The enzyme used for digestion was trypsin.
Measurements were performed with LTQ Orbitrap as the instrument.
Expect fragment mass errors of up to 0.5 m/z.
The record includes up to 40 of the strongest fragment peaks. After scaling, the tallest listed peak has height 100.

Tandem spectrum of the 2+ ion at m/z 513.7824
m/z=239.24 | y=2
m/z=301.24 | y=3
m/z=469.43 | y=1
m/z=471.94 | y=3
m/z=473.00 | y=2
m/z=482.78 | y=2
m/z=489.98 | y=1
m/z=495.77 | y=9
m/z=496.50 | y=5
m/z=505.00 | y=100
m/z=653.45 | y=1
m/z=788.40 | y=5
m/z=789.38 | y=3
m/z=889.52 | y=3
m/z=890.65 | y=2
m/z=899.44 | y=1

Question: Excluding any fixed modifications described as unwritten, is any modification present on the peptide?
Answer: Nope.

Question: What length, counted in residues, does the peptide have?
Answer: Residue count: 9.

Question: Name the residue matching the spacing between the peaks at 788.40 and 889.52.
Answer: Between the peaks lies a gap of 101.12, matching threonine (T), for which the residue mass is 101.05.

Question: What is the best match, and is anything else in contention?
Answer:
1. HTTEAIVQK: 0.99

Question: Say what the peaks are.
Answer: 239.24: b2, 505.00: p-18^2+, 653.45: b6, 788.40: y7, 789.38: y7 isotope, 889.52: y8, 890.65: y8 isotope

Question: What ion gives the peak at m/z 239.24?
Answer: The ion b2 accounts for m/z 239.24: the first 2 residues (HT), charge 1+.

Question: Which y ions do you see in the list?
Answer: y7 and y8.

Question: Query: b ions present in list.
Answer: b2 and b6.

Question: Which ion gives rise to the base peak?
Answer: m/z 505.00 corresponds to p-18^2+, i.e. the whole peptide after loss of water.